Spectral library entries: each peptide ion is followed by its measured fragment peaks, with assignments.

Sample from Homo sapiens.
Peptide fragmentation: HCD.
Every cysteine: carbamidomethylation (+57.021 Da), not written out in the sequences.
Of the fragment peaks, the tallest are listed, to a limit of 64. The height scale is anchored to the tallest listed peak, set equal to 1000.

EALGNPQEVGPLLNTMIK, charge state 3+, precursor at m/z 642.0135
* 120.0812 -> 1000
* 986.5685 -> 721 "y_9"
* 355.1614 -> 653 "internal PQE"
* 129.1027 -> 587 "y_1-H2O"
* 136.0759 -> 471
* 226.1185 -> 466
* 929.5561 -> 457 "y_8"
* 465.2784 -> 449 "y_8^2+"
* 110.0719 -> 434
* 147.1129 -> 385 "y_1"
* 101.0713 -> 357 "Q immonium"
* 719.4187 -> 349 "y_6"
* 155.0816 -> 341
* 296.1601 -> 322 "b_3-H2O"
* 720.4083 -> 309 "y_13^2+"
* 839.3804 -> 283 "b_8"
* 102.0554 -> 279 "a_1"
* 606.3285 -> 258 "y_5"
* 104.0531 -> 244 "M immonium"
* 285.1557 -> 239 "internal LGN"
* 201.0872 -> 237 "b_2"
* 400.2649 -> 227
* 130.0861 -> 226 "y_1-NH3"
* 1085.6244 -> 223 "y_10"
* 509.2468 -> 220
* 485.2309 -> 220 "b_5"
* 159.0917 -> 213
* 268.1652 -> 213 "internal GPL"
* 233.1649 -> 213
* 341.2184 -> 205 "internal LLN"
* 890.5040 -> 197
* 185.1647 -> 197
* 454.2293 -> 192 "internal PQEV"
* 127.0866 -> 192
* 115.0870 -> 187
* 493.7870 -> 177 "y_9^2+"
* 734.3685 -> 170
* 832.4971 -> 145 "y_7"
* 439.7170 -> 117
* 777.3881 -> 117
* 228.1349 -> 110
* 849.9275 -> 109
* 744.0270 -> 109
* 300.1588 -> 108
* 175.1188 -> 105
* 995.4641 -> 104 "b_10"
* 146.0632 -> 102
* 744.7062 -> 101
* 213.1605 -> 98
* 663.3979 -> 97
* 201.1236 -> 95
* 183.1487 -> 93
* 173.0921 -> 89 "a_2"
* 674.3240 -> 86
* 157.1331 -> 84
* 215.1398 -> 84
* 931.5407 -> 81
* 211.1446 -> 81
* 492.2846 -> 80 "y_4"
* 174.0587 -> 79
* 143.1178 -> 79
* 1036.5471 -> 77
* 727.8720 -> 75
* 171.1128 -> 74
Probability: 99%

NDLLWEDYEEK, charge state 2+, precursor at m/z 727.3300
* 343.1600 -> 1000 "b_3"
* 998.4068 -> 896 "y_7"
* 230.0765 -> 575 "b_2"
* 1111.4895 -> 419 "y_8"
* 231.0971 -> 410
* 812.3268 -> 304 "y_6"
* 559.1851 -> 225
* 683.2868 -> 225 "y_5"
* 568.2594 -> 163 "y_4"
* 315.1650 -> 145 "a_3"
* 120.0806 -> 141
* 277.1176 -> 141
* 136.0753 -> 136 "Y immonium"
* 249.1224 -> 135
* 202.0817 -> 123 "a_2"
* 658.2510 -> 119
* 1224.5724 -> 99 "y_9"
* 276.1543 -> 87 "y_2"
* 326.1329 -> 81 "b_3-NH3"
* 258.1442 -> 73 "y_2-H2O"
* 387.1862 -> 72 "y_3-H2O"
* 159.0911 -> 71 "W immonium"
* 184.0711 -> 71
* 325.1500 -> 69 "b_3-H2O"
* 456.2441 -> 68 "b_4"
* 405.1962 -> 65 "y_3"
* 794.3136 -> 57 "y_6-H2O"
* 537.1806 -> 57 "internal EDYE"
* 129.1019 -> 56 "y_1-H2O"
* 431.1543 -> 53 "internal WED"
* 630.2559 -> 48
* 284.1241 -> 43
* 185.0547 -> 40
* 147.1121 -> 37 "y_1"
* 723.2612 -> 36
* 199.1795 -> 36
* 358.1591 -> 33
* 316.1282 -> 33 "internal WE"
* 487.1992 -> 32
* 308.1222 -> 31
* 852.3005 -> 31
* 229.1171 -> 30 "internal DL"
* 981.3854 -> 30 "y_7-NH3"
* 300.1690 -> 30 "internal LW"
* 212.0656 -> 29 "b_2-H2O"
* 408.1372 -> 29 "internal EDY"
* 215.1382 -> 28
* 293.1120 -> 27 "internal YE"
* 444.1590 -> 26
* 594.2162 -> 26 "internal WEDY"
* 201.1226 -> 26 "internal DL-CO"
* 1349.5947 -> 26
* 298.1389 -> 26
* 414.1248 -> 25
* 219.0995 -> 25
* 130.0859 -> 25 "y_1-NH3"
* 439.2159 -> 25 "b_4-NH3"
* 279.0956 -> 24 "internal DY"
* 642.3221 -> 24 "b_5"
* 213.0493 -> 23 "b_2-NH3"
* 980.3987 -> 21 "y_7-H2O"
* 650.2723 -> 14
* 566.2214 -> 14
* 167.0443 -> 14
Probability: 90%

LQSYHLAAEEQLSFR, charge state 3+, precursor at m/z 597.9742
* 409.2194 -> 1000 "y_3"
* 522.3047 -> 955 "y_4"
* 1050.5216 -> 930 "y_9"
* 979.4833 -> 681 "y_8"
* 650.3624 -> 670 "y_5"
* 388.1617 -> 660 "internal SYH"
* 779.4044 -> 562 "y_6"
* 131.1180 -> 444
* 1163.6051 -> 437 "y_10"
* 242.1501 -> 404 "b_2"
* 908.4467 -> 402 "y_7"
* 710.3778 -> 391
* 110.0716 -> 341 "H immonium"
* 651.3551 -> 336
* 831.4030 -> 333 "y_14-NH3^2+"
* 650.8358 -> 303 "y_11^2+"
* 781.4125 -> 302
* 745.8950 -> 301
* 322.1874 -> 292 "y_2"
* 175.1190 -> 290 "y_1"
* 572.2822 -> 277
* 629.3046 -> 276 "b_5"
* 501.2446 -> 271 "internal SYHL"
* 248.1605 -> 267
* 225.1235 -> 263 "b_2-NH3"
* 633.3361 -> 247 "y_5-NH3"
* 874.4438 -> 247
* 129.1024 -> 224
* 370.1510 -> 224 "internal SYH-H2O"
* 251.1503 -> 215 "internal HL"
* 1013.5062 -> 208 "b_9"
* 173.0920 -> 203
* 361.2444 -> 195
* 775.8825 -> 195 "y_13^2+"
* 910.4614 -> 194
* 499.1925 -> 189
* 884.4675 -> 189 "b_8"
* 643.3215 -> 179
* 772.3658 -> 176
* 813.4222 -> 173 "b_7"
* 258.1083 -> 165 "internal EQ"
* 945.4826 -> 157
* 612.2778 -> 152 "b_5-NH3"
* 316.6795 -> 150 "y_5-H2O^2+"
* 145.0971 -> 149
* 208.0967 -> 136
* 187.1078 -> 135
* 742.3896 -> 134 "b_6"
* 1142.5510 -> 133 "b_10"
* 1033.5038 -> 132 "y_9-NH3"
* 601.3080 -> 130 "a_5"
* 147.1129 -> 127
* 683.3104 -> 127
* 830.9061 -> 120 "y_14-H2O^2+"
* 187.0715 -> 119
* 1032.5065 -> 114 "y_9-H2O"
* 642.3320 -> 112
* 240.0976 -> 110 "internal EQ-H2O"
* 625.3246 -> 107
* 901.4091 -> 105
* 822.3966 -> 104
* 136.0758 -> 104 "Y immonium"
* 223.1564 -> 99 "internal HL-CO"
* 762.3803 -> 99 "y_6-NH3"
Probability: 99%